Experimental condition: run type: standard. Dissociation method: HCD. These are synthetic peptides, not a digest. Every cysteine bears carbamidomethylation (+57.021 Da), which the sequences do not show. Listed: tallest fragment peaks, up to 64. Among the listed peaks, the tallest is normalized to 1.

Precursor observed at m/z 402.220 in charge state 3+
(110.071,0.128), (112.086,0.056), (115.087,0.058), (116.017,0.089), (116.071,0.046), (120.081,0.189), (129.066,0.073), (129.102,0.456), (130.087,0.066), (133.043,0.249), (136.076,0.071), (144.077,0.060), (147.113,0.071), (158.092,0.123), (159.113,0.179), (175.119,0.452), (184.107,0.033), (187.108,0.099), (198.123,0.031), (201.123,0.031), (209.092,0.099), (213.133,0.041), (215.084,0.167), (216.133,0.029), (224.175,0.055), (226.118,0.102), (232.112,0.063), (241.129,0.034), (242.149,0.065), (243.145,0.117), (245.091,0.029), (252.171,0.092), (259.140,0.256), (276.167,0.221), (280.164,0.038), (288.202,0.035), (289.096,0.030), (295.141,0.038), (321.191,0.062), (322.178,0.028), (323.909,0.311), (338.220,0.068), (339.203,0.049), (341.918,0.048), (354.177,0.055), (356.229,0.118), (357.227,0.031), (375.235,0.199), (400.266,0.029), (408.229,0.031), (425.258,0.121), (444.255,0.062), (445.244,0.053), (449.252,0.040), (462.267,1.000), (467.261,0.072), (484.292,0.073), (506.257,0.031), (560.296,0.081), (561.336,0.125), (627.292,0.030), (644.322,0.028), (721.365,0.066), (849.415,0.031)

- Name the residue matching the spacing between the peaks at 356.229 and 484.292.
  gap=128.063; residue=glutamine (Q); residue mass=128.059

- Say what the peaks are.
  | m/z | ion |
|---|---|
| 462.267 | y(4) |
| 175.119 | y(1) |
| 259.140 | y(2)-17 |
| 133.043 | Imm-C(cam) |
| 276.167 | y(2) |
| 375.235 | y(3) |
| 159.113 | int VS-28 |
| 561.336 | y(5) |
| 158.092 | y(1)-17 |
| 356.229 | b(3) |
| 243.145 | b(2) |
| 226.118 | b(2)-17 |
| 187.108 | int VS |
| 484.292 | b(4) |
| 467.261 | b(4)-17 |
| 338.220 | b(3)-18 |
| 721.365 | y(6) |
| 242.149 | int IQ |
| 444.255 | y(4)-18 |
| 112.086 | Imm-R-17 |
| 445.244 | y(4)-17 |
| 339.203 | b(3)-17 |
| 201.123 | int VT |
| 357.227 | y(3)-18 |
| 627.292 | b(5)-17 |
| 289.096 | int QC |
| 644.322 | b(5) |

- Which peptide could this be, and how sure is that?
  NKIQCVSVTR
Certainty: 99%
Runners-up: none

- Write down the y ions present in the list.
  y1, y2, y3, y4, y5 and y6.

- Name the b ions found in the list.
  b2, b3, b4 and b5.

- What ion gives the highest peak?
  You are looking at y(4) at m/z 462.267, which corresponds to the last 4 residues (SVTR), charge 1+.

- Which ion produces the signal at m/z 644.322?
  For m/z 644.322, the assignment is b(5): the first 5 residues (NKIQC), charge 1+.